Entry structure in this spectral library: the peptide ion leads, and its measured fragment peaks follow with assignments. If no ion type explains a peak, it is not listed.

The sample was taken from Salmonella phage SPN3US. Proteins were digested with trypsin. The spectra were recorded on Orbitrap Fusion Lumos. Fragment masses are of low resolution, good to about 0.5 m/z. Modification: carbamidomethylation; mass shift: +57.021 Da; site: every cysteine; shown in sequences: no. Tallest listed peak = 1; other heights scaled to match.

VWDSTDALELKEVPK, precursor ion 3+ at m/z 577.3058
1. 129.20 = 0.35 y1-H2O
2. 147.17 = 0.17 y1
3. 159.15 = 0.34 immonium W
4. 244.24 = 1.00 y2
5. 258.17 = 0.53 a2
6. 286.19 = 0.39 b2
7. 343.23 = 0.17 y3
8. 401.20 = 0.18 b3
9. 470.21 = 0.10 b4-H2O
10. 472.27 = 0.15 y4
11. 478.27 = 0.10 y8++
12. 488.19 = 0.16 b4
13. 600.34 = 0.17 y5
14. 665.49 = 0.26 y12++
15. 713.50 = 0.24 y6
16. 722.97 = 0.54 y13++
17. 815.87 = 0.12 y14++
Match confidence: 99%

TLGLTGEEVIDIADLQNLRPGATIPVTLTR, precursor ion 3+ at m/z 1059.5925
1. 175.17 = 0.24 y1
2. 187.06 = 0.74 a2
3. 197.13 = 0.14 b2-H2O
4. 215.16 = 0.53 b2
5. 244.18 = 0.17 a3
6. 254.14 = 0.18 b3-H2O
7. 259.17 = 0.14 y2-NH3
8. 272.18 = 1.00 b3
9. 276.08 = 0.15 y2
10. 357.23 = 0.24 a4
11. 468.32 = 0.22 b5-H2O
12. 486.38 = 0.28 b5 or y9++
13. 490.33 = 0.38 y4
14. 491.23 = 0.15 y4 iso1
15. 641.37 = 0.17 y12++
16. 654.33 = 0.21 b7-H2O
17. 686.42 = 0.22 y6
18. 875.69 = 0.78 y16++
19. 900.58 = 0.16 y8
20. 933.35 = 0.43 y17++
21. 968.68 = 0.98 y18++
22. 1025.22 = 0.61 y19++
23. 1082.88 = 0.81 y20++
24. 1125.67 = 0.27 y11
25. 1139.31 = 0.61 y21++ or b22++
26. 1188.82 = 0.29 y22++
27. 1253.30 = 0.24 y23++
28. 1346.50 = 0.23 y25++
29. 1453.52 = 0.17 y27++
Match confidence: 99%

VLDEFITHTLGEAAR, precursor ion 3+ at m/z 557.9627
1. 110.15 = 0.14 immonium H
2. 120.15 = 0.22 immonium F
3. 157.11 = 0.07 y1-H2O
4. 175.14 = 0.20 y1
5. 185.20 = 1.00 a2
6. 213.18 = 0.29 b2
7. 317.21 = 0.17 y3
8. 328.19 = 0.20 b3
9. 457.29 = 0.07 b4
10. 469.20 = 0.10 b8-H2O++ or y9-H2O++
11. 478.43 = 0.28 y9++ or b8++
12. 485.25 = 0.06 y5-H2O
13. 503.26 = 0.26 y5
14. 534.70 = 0.08 y10++
15. 608.37 = 0.13 y11++
16. 616.32 = 0.23 y6
17. 673.34 = 0.15 y12++
18. 717.35 = 0.52 y7 or b6
19. 730.65 = 0.83 y13++
20. 854.41 = 0.31 y8
21. 855.42 = 0.20 y8 iso1
22. 955.44 = 0.42 y9 or b8
Match confidence: 99%

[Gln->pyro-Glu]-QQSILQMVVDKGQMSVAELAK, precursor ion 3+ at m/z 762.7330
1. 129.15 = 0.76 y1-H2O
2. 147.13 = 0.43 y1
3. 218.16 = 0.38 y2
4. 240.16 = 0.64 b2
5. 309.10 = 0.45 b3-H2O
6. 314.23 = 0.30 y3-NH3
7. 327.13 = 1.00 b3
8. 331.28 = 0.37 y3
9. 422.17 = 0.77 b4-H2O
10. 440.25 = 0.95 b4
11. 460.27 = 0.27 y4
12. 531.28 = 0.34 y5
13. 553.27 = 0.46 b5
14. 581.35 = 0.40 y11++
15. 630.29 = 0.36 y6
16. 638.92 = 0.51 y12++
17. 681.29 = 0.21 b6
18. 688.43 = 0.54 y13++
19. 717.31 = 0.37 y7
20. 718.30 = 0.21 y7 iso1
21. 737.80 = 0.50 y14++
22. 803.59 = 0.76 y15++
23. 812.36 = 0.32 b7
24. 831.40 = 0.23 y8-NH3
25. 848.36 = 0.32 y8
26. 849.54 = 0.20 y8 iso1
27. 867.46 = 0.44 y16++
28. 924.07 = 0.88 y17++
29. 1033.42 = 0.56 y10
Match confidence: 99%